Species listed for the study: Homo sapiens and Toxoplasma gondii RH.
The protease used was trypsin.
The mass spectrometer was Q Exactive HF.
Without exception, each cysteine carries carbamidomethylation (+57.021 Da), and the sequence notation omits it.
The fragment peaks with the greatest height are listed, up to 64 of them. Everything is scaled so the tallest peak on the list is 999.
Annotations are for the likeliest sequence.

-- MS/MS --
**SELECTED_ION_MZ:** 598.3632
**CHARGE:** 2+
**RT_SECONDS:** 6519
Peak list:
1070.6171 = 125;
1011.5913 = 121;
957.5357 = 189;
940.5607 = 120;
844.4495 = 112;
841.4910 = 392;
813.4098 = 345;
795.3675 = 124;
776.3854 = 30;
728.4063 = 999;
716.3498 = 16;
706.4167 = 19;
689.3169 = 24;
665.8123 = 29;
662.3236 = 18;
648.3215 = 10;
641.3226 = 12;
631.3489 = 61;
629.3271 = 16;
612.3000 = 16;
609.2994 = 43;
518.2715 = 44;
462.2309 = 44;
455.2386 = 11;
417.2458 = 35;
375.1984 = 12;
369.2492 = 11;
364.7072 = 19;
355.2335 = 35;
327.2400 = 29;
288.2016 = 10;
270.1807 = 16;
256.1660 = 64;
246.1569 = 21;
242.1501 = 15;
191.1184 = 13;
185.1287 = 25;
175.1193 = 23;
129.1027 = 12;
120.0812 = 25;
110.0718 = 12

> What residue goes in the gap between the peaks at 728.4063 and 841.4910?
The match is leucine or isoleucine (L/I): gap 113.0847, residue mass 113.0841.

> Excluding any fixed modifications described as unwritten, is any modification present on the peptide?
Nope.

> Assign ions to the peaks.
y8 at 728.4063, y9 at 841.4910, y11 at 1011.5913, y10 at 940.5607, b3 at 256.1660, y7 at 631.3489, y6 at 518.2715, b4 at 355.2335, a4 at 327.2400, b2 at 185.1287, y1 at 175.1193, y8^2+ at 364.7072, int. AAV at 242.1501

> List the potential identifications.
LAAVLPLSAGAGR, 0.99

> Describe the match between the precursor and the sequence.
The computed m/z is 598.3615; the error is therefore +2.8 ppm.

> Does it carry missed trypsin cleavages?
It has none.